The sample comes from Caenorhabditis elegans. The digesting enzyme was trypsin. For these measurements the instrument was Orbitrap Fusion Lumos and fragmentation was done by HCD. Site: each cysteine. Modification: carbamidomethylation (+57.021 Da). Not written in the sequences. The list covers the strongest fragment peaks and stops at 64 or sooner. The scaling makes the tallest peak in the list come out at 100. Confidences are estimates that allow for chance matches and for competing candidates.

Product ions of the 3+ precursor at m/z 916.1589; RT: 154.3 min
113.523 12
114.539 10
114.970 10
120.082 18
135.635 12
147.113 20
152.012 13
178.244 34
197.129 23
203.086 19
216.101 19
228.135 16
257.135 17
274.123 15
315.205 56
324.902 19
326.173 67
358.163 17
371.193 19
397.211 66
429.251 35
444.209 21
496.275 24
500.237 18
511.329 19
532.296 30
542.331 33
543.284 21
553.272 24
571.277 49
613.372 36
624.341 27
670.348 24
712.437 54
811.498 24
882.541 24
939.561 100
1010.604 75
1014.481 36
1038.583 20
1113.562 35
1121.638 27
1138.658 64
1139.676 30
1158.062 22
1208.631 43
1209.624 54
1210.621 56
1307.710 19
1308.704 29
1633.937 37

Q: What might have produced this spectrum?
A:
1. EDLAAAVESGAVPVEAVQAGAVVALNPAK [secure, 98%]

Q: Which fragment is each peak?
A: y1 147.113; int. VP 197.129; int. SGA 216.101; int. VQ 228.135; y3 315.205; int. PVE 326.173; b3 358.163; int. DLAA 371.193; int. PVEA 397.211; y4 429.251; b5 500.237; y5 542.331; a6 543.284; b6-H2O 553.272; b6 571.277; y6 613.372; int. PVEAVQ 624.341; b7 670.348; y7 712.437; y8 811.498; y9 882.541; y10 939.561; y11 1010.604; b11 1014.481; b12 1113.562; y12-NH3 1121.638; y12 1138.658; b13 1210.621; y17 1633.937

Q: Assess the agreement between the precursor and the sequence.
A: The computed m/z is 916.1589; the error is therefore 0.0 ppm.